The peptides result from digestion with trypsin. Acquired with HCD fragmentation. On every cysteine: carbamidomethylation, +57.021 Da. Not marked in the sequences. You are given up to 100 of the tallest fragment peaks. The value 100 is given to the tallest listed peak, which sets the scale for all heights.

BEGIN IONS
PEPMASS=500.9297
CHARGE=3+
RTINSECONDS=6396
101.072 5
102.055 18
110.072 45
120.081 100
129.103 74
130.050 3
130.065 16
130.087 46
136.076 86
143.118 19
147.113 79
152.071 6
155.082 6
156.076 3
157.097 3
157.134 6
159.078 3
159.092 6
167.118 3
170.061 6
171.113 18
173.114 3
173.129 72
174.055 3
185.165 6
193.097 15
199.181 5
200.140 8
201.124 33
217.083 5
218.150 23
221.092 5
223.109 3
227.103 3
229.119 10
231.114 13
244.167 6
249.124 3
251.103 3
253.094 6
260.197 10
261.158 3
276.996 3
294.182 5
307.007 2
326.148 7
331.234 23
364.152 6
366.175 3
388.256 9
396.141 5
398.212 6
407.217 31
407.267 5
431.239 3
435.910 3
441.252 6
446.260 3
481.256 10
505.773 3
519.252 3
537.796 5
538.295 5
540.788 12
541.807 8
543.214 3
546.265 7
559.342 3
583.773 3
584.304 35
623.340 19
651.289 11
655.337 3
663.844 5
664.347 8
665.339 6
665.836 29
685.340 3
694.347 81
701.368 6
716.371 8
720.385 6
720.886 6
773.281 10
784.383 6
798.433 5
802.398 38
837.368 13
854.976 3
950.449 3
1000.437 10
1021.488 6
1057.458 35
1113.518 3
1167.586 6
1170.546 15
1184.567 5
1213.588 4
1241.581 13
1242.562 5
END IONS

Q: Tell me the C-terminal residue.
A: Lysine, written K.

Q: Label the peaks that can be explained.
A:
* 147.113 = y1 +K
* 218.150 = y2 +A
* 331.234 = y3 +L
* 446.260 = y4 +D
* 559.342 = y5 +L
* 540.788 = y9^2
* 584.304 = y10^2 +S
* 665.836 = y11^2 +Y
* 694.347 = y12^2 +G
* 171.113 = b2 +LG
* 1170.546 = b10
* 129.103 = y1-18
* 130.087 = y1-17
* 200.140 = y2-18
* 201.124 = y2-17
* 685.340 = y12-18^2
* 519.252 = b9-18^2
* 143.118 = a2
* 136.076 = imm. Y

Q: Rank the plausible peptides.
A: LGYSYSRDLDLAK
Estimated confidence: confident

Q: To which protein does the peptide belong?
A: EH domain-binding protein 1 (EHBP1, Q8NDI1), residues 764 to 776.

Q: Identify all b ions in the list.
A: b2 and b10.

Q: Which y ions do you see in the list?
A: y1, y2, y3, y4, y5, y9, y10, y11 and y12.